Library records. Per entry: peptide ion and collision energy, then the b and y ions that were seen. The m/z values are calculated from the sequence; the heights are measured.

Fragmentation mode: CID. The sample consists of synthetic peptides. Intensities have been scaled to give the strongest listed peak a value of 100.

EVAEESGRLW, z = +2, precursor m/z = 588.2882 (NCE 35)
(205.097 33%) y1 / (229.118 11%) b2 / (300.155 7%) b3
(309.672 2%) y5 2+ / (318.181 35%) y2 / (374.193 1%) y6 2+
(429.198 21%) b4 / (438.714 9%) y7 2+ / (474.282 46%) y3
(486.243 17%) b9 2+ / (523.767 3%) y9 2+ / (531.304 61%) y4
(558.241 16%) b5 / (618.336 99%) y5 / (645.273 11%) b6
(702.294 2%) b7 / (747.378 100%) y6 / (858.395 32%) b8
(876.421 27%) y7 / (947.458 50%) y8 / (971.479 56%) b9

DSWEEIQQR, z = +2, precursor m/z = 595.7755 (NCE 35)
(175.119 3%) y1 / (203.066 2%) b2 / (303.178 35%) y2
(389.146 11%) b3 / (401.706 3%) y6 2+ / (431.236 97%) y3
(494.746 100%) y7 2+ / (518.188 33%) b4 / (538.262 4%) y8 2+
(544.320 51%) y4 / (647.231 36%) b5 / (673.363 76%) y5
(760.315 65%) b6 / (802.405 65%) y6 / (888.373 22%) b7
(988.485 5%) y7 / (1016.432 23%) b8

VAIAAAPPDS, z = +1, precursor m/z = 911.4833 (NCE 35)
(318.130 5%) y3 / (415.182 100%) y4 / (486.219 7%) y5
(497.308 5%) b6 / (557.257 1%) y6 / (594.361 3%) b7
(628.294 2%) y7 / (741.378 1%) y8 / (806.441 8%) b9